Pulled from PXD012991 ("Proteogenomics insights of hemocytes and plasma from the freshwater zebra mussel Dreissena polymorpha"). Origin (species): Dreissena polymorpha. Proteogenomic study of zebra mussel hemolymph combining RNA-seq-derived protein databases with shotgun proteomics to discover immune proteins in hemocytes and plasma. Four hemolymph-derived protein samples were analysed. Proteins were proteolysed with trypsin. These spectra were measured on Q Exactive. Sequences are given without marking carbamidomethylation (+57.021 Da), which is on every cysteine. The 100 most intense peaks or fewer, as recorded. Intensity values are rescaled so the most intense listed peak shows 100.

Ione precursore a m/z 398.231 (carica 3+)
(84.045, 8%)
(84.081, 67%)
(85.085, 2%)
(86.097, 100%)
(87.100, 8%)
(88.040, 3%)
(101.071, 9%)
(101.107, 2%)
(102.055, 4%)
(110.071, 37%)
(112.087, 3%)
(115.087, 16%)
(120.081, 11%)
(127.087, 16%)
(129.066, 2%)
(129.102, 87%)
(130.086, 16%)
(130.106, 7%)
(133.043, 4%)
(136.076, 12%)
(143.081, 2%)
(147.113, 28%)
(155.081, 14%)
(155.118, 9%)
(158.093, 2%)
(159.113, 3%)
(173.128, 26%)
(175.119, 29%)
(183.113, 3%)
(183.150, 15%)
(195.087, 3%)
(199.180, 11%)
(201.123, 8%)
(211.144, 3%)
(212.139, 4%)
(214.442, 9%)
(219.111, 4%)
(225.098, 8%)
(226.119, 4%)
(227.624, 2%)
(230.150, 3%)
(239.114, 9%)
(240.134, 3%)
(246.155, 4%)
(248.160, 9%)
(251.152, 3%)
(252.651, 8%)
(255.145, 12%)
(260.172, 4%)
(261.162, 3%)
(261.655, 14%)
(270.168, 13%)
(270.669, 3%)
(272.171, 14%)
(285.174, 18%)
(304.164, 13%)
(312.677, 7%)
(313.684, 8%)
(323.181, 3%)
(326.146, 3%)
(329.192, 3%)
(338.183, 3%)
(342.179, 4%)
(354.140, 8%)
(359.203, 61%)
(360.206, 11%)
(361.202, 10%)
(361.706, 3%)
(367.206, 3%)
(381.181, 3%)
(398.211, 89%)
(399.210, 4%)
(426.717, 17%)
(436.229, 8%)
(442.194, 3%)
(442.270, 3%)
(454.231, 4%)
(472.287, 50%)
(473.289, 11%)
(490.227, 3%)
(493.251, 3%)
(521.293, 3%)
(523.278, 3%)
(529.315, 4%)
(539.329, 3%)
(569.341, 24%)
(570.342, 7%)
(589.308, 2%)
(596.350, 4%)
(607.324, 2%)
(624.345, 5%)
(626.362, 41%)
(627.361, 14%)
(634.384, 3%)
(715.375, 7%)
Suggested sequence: KTHSIGPISPR
Chance of being right: 99%
Close rivals: none in contention
PTMs: none
Chemical formula: C52H89N17O15
Monoisotopic mass: 1191.6724 Da
Intensity explained: 59%
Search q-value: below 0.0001
Protein match: Bleomycin hydrolase (DPMN_015176, A0A9D4ND52)
Peak annotations:
84.081: immonium K-NH3
85.085: immonium K-NH3 M+1
86.097: immonium L/I
87.100: immonium L/I M+1
101.107: a1
110.071: immonium H
112.087: immonium R-NH3
127.087: int. GP-CO
155.081: int. GP
158.093: y1-NH3
173.128: int. SI-CO
175.119: y1
183.113: int. SI-H2O
183.150: int. PI-CO
201.123: int. SI
211.144: int. PI
212.139: b2-H2O
219.111: b4-NH3++
225.098: int. HS
227.624: b4++
230.150: b2
239.114: int. TH
255.145: y2-NH3
272.171: y2
285.174: y5++
304.164: b6-NH3++
312.677: b6++
313.684: y6++
326.146: int. THS
338.183: int. HSI
342.179: y3-NH3
359.203: y3
360.206: y3 M+1
361.202: b7++
361.706: b7++ M+1
367.206: b3
436.229: b4-H2O
472.287: y4
473.289: y4 M+1
569.341: y5
570.342: y5 M+1
596.350: a6
607.324: b6-NH3
624.345: b6
626.362: y6
627.361: y6 M+1